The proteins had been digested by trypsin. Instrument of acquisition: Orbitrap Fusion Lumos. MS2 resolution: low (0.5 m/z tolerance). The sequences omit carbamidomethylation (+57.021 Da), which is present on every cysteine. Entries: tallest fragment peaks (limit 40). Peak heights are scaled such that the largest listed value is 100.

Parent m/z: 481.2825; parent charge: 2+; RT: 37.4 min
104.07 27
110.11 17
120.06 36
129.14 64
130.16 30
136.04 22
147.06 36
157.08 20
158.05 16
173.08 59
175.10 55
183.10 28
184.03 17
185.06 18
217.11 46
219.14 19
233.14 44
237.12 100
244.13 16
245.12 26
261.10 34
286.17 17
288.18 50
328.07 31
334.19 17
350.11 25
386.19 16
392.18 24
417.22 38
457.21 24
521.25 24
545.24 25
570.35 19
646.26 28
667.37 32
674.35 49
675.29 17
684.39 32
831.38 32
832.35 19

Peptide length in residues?
The peptide is 7 residues long.

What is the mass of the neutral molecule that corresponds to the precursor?
960.550 Da, obtained as 2 × (m/z − 1.00728).

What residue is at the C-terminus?
Arginine, symbol R.

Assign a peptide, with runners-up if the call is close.
  LFRQELR	confident

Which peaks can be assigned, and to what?
Imm-F: 120.06
y_1-H2O: 157.08
y_1: 175.10
a_2: 233.14
b_2-NH3: 244.13
b_2: 261.10
y_2: 288.18
y_3 or b_3: 417.22
y_4 or b_4: 545.24
b_5: 674.35
b_5 M+1: 675.29

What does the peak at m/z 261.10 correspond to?
m/z 261.10, ion b_2, the first 2 residues (LF), charge 1+.

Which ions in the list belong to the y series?
y1 and y2.

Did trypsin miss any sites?
1, C-terminal to R3.